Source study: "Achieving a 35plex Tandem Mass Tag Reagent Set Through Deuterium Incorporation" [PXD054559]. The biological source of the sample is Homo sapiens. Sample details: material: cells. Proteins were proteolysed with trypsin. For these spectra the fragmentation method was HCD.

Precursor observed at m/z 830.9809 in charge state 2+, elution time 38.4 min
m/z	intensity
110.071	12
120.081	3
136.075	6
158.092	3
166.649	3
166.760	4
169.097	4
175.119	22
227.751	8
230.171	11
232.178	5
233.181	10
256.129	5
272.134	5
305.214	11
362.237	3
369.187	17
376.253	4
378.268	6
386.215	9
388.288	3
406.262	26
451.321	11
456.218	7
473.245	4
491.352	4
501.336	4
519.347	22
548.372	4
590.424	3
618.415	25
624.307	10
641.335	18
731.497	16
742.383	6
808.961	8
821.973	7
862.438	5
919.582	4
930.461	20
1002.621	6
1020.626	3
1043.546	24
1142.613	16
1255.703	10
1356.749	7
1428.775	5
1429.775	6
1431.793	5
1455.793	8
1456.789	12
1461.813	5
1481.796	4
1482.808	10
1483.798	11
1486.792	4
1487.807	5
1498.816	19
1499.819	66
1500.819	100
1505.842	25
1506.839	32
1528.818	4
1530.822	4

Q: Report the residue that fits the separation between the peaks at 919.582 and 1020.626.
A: Subtraction gives 101.044, which matches the residue mass of threonine (T) (101.048).

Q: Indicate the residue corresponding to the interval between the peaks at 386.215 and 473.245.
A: A difference of 87.030 is observed; it matches serine (S), residue mass 87.032.

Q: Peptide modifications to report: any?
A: Yes, record a TMTpro tag on the N-terminus.

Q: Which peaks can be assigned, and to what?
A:
| m/z | ion |
|---|---|
| 175.119 | y1 +R |
| 386.215 | y3 +PN |
| 473.245 | y4 +S |
| 641.335 | y6 +PA |
| 742.383 | y7 +T |
| 930.461 | y9 +TS |
| 1043.546 | y10 +I |
| 1142.613 | y11 +V |
| 1255.703 | y12 +L |
| 406.262 | b1 +[+304.2071]-T |
| 519.347 | b2 +L |
| 618.415 | b3 +V |
| 731.497 | b4 +I |
| 919.582 | b6 +TS |
| 1020.626 | b7 +T |
| 158.092 | y1-NH3 |
| 272.134 | y2-NH3 |
| 369.187 | y3-NH3 |
| 456.218 | y4-NH3 |
| 624.307 | y6-NH3 |
| 501.336 | b2-H2O |
| 1002.621 | b7-H2O |
| 378.268 | a1 |
| 491.352 | a2 |
| 590.424 | a3 |
| 821.973 | precursor-H2O++ |
| 256.129 | internal PAS |
| 305.214 | cleaved tag |

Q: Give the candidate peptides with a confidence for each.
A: [+304.2071]-TLVITSTPASPNR (very high)

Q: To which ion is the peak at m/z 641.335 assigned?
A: m/z 641.335 = y6; the last 6 residues (PASPNR), charge 1+.